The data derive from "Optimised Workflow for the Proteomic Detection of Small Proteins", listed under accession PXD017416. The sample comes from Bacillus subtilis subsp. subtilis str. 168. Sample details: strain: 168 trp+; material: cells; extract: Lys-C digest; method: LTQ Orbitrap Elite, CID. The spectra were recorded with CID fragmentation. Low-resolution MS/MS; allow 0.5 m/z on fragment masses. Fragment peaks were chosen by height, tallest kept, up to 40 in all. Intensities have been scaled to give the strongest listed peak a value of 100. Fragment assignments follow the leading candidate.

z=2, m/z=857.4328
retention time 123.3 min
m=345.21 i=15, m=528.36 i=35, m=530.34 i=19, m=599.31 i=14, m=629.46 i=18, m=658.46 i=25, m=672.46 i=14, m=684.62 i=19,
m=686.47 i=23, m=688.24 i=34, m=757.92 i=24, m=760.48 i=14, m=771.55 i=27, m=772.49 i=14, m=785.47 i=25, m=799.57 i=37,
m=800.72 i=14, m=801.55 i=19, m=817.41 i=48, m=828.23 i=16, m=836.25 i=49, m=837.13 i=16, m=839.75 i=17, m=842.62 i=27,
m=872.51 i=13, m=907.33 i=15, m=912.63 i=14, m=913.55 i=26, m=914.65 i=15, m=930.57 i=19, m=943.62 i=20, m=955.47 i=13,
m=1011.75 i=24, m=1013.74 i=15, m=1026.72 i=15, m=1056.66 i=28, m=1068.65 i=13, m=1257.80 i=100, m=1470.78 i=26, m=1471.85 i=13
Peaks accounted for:
- 345.21: y3
- 530.34: y5
- 658.46: y6
- 688.24: b6
- 771.55: y7
- 772.49: y7 13C
- 801.55: b7
- 842.62: y8
- 872.51: b8
- 913.55: y9
- 914.65: y9 13C
- 943.62: b9
- 1026.72: y10
- 1056.66: b10
- 1470.78: b14
Putative IDs:
1) (+43.01)-QAAENMLAAIQGQTPK	tentative
2) (+43.01)-QAAENMIAAIQGQTPK	speculative
The sequence fits with Ile and with Leu.
Precursor neutral mass: 1712.851 Da